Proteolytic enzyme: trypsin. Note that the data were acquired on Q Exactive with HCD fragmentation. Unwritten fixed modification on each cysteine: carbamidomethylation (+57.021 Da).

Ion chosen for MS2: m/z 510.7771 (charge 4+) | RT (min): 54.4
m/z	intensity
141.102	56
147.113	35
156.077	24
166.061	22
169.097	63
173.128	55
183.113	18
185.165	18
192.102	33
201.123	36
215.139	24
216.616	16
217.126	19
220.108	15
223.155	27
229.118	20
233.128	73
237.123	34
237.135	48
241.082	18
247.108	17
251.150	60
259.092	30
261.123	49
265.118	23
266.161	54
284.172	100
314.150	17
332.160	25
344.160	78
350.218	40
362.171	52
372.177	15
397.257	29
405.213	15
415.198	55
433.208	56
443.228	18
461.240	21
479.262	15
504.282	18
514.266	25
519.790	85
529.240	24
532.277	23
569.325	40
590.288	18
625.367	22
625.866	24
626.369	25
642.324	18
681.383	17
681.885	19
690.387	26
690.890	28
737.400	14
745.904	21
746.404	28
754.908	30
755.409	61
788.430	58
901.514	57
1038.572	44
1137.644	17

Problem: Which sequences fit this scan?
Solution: APYTVEQ[Deamidated]IVHLYDLLHK (0.98)

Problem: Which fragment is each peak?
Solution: a_2 141.102; y_1 147.113; b_2 169.097; internal TV-CO 173.128; internal TV-H2O 183.113; internal TV 201.123; internal HL-CO 223.155; internal VE 229.118; internal PY-CO 233.128; internal YT-CO 237.123; internal VH 237.135; internal EQ[Deamidated]-H2O 241.082; internal YT-H2O 247.108; internal HL 251.150; internal EQ[Deamidated] 259.092; internal PY 261.123; internal YT 265.118; y_2-H2O 266.161; y_2 284.172; b_3-H2O 314.150; b_3 332.160; internal PYT-H2O 344.160; internal IVH 350.218; internal PYT 362.171; internal EQ[Deamidated]I 372.177; y_3 397.257; a_4 405.213; b_4-H2O 415.198; b_4 433.208; internal PYTV 461.240; internal Q[Deamidated]IVH 479.262; a_5 504.282; b_5-H2O 514.266; y_8 2+ 519.790; internal HLYD 529.240; b_5 532.277; y_9 2+ 569.325; y_5 625.367; y_10 2+ 625.866; y_10 2+ isotope 626.369; y_11-H2O 2+ 681.383; y_11-H2O 2+ isotope 681.885; y_11 2+ 690.387; y_11 2+ isotope 690.890; y_12-H2O 2+ 745.904; y_12-H2O 2+ isotope 746.404; y_12 2+ 754.908; y_6 788.430; y_7 901.514; y_8 1038.572; y_9 1137.644

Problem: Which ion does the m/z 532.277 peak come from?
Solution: m/z: 532.277 | Ion: b_5 | Description: the first 5 residues (APYTV), charge 1+

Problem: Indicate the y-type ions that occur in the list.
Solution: y1, y2, y3, y5, y6, y7, y8, y9, y10, y11 and y12.